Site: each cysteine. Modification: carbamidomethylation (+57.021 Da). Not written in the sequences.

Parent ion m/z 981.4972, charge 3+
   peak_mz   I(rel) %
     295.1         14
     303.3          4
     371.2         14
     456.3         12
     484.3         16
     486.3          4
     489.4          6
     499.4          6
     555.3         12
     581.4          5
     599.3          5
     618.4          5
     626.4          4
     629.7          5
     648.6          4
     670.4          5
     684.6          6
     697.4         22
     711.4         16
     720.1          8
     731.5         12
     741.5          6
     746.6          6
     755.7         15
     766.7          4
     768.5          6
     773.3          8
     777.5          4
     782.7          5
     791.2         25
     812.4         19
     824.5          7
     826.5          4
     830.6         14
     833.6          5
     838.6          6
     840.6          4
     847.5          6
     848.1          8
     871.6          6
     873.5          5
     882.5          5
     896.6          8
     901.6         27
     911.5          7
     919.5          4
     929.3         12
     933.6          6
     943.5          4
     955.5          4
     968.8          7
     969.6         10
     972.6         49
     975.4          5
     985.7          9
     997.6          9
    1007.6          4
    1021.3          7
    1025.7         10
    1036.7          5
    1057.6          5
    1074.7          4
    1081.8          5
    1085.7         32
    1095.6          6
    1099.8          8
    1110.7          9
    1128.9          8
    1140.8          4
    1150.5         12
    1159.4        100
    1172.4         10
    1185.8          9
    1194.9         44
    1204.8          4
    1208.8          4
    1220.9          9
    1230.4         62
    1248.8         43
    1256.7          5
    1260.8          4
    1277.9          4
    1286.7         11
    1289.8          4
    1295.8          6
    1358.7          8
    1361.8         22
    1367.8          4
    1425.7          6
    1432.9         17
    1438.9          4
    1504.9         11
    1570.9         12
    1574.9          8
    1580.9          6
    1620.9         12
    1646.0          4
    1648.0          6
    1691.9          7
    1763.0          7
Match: [Gln->pyro-Glu]-QAGMIAAPGLLALENVDRLVDDHANAER
Certainty: 0.99
Could also be: none
Formula: C125H204N38O42S | Calculated mass: 2941.4716 Da | Precursor error: -0.6 ppm | Intensity explained: 36% | Bonds covered: 12 of 27 | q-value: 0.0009 | Observed mass: 2941.470 Da
Marked peaks: y4 at 489.4, y6 at 697.4, y7 at 812.4, y11 at 1295.8, y13^2+ at 755.7, y16^2+ at 933.6, y18^2+ at 1025.7, y20^2+ at 1110.7, y21^2+ at 1159.4, y21^3+ at 773.3, y22^2+ at 1194.9, y23^2+ at 1230.4, y24^2+ at 1286.7, b4 at 371.2, b5 at 484.3, b6 at 555.3, b7 at 626.4, b17 at 1648.0, b17^2+ at 824.5, y22-H2O^2+ at 1185.8, a5 at 456.3

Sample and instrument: The sample: run type: fraction series; organism: Candidatus Nanohaloarchaeum antarcticus with Halorubrum lacusprofundi (enrichment co-culture); material: cells (whole cell protein extract); extract: SDS-PAGE gel slice, in-gel trypsin digest; fraction: gel slice below 52 kDa. Proteolysis: trypsin. The peptides were measured on Orbitrap Fusion Lumos. Expect fragment mass errors of up to 0.5 m/z.